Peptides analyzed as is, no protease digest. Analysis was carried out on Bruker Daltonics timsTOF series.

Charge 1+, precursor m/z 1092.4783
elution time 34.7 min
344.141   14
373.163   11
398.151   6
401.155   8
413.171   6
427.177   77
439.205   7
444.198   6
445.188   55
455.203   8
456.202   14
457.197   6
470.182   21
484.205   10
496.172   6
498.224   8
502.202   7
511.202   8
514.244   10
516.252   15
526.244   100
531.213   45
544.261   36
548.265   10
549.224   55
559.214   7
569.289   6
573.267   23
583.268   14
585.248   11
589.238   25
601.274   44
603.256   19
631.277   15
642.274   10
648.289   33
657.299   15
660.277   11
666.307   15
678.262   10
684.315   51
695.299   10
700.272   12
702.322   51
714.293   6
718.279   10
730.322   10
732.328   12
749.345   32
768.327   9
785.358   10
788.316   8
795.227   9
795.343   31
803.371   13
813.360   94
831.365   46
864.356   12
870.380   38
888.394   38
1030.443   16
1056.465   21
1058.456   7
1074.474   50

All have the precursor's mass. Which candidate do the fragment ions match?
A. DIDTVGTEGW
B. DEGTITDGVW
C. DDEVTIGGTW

The answer is DIDTVGTEGW, option A. Match counts for b and y ions: 11 for A, 2 for B and 2 for C.

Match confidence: confident, 99%
Matched peaks:
  526.24 b5-H2O
  813.36 b8-H2O
  445.19 b4
  549.22 y5
  702.32 b7
  684.32 b7-H2O
  1074.47 parent-H2O
  831.37 b8
  531.21 y5-H2O
  601.27 b6
  870.38 b9-H2O
  888.39 b9
  544.26 b5
  648.29 y6
  749.35 y7
  583.27 b6-H2O
  344.14 b3
  803.37 a8
  864.36 y8
  373.16 internal DTVG